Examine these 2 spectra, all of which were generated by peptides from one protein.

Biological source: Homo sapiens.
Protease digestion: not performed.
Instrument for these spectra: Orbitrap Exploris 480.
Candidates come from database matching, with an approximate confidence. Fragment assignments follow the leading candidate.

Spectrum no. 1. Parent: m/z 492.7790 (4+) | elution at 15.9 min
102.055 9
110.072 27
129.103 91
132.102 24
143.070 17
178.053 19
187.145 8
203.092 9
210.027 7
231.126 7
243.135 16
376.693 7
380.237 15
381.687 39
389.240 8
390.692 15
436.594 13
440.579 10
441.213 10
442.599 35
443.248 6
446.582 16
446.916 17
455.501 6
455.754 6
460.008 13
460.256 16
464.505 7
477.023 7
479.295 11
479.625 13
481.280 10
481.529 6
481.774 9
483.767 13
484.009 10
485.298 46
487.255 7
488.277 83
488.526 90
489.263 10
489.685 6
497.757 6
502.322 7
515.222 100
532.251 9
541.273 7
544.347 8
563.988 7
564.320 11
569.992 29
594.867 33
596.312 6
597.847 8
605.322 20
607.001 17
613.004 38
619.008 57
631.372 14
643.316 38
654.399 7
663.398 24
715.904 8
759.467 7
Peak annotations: 102.055 (Imm-E); 110.072 (Imm-H); 132.102 (y1); 243.135 (y2-H2O); 380.237 (y6++); 381.687 (b7-H2O++); 389.240 (y3); 390.692 (b7++); 441.213 (b8++); 442.599 (y11+++); 446.582 (b12+++); 446.916 (b12+++ M+1); 485.298 (y12+++); 488.277 (precursor-H2O++++); 488.526 (precursor-NH3++++); 497.757 (b9++); 502.322 (y4); 515.222 (b5); 541.273 (b10++); 544.347 (y9++); 569.992 (b15+++); 594.867 (y10++); 596.312 (b11-H2O++); 605.322 (b11++); 613.004 (b16+++); 631.372 (y5); 643.316 (b6); 654.399 (y11-H2O++); 663.398 (y11++); 759.467 (y6)
Proposed peptide: GREGDKHTLSKKELKEL - secure

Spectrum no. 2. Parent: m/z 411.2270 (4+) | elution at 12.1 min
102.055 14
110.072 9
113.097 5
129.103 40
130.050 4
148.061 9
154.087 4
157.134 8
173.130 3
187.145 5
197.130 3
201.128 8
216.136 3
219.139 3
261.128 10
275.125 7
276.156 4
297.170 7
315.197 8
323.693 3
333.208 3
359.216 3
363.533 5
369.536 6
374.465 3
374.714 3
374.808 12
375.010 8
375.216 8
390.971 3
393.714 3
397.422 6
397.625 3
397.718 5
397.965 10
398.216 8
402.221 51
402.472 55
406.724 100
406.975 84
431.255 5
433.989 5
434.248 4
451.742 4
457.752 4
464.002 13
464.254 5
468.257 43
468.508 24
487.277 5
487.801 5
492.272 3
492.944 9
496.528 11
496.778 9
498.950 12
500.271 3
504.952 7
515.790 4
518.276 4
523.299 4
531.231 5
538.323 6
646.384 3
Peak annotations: 102.055 (a1); 110.072 (Imm-H); 130.050 (y1-H2O); 148.061 (y1); 261.128 (b7+++); 275.125 (b5-H2O++); 276.156 (y2); 323.693 (y5++); 359.216 (y9+++); 406.724 (precursor-H2O++++); 406.975 (precursor-NH3++++); 431.255 (y7++); 487.801 (y8++); 498.950 (b13+++); 500.271 (y4-H2O); 504.952 (y13+++); 518.276 (y4); 538.323 (y9++); 646.384 (y5)
Proposed peptide: EGDKHTLSKKELKE - secure

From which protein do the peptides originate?
Protein S100-A6 (S100A6, P06703).

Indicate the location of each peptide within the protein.
GREGDKHTLSKKELKEL (21-37), EGDKHTLSKKELKE (23-36).

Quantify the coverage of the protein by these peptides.
covered=17; length=90 residues; coverage=19%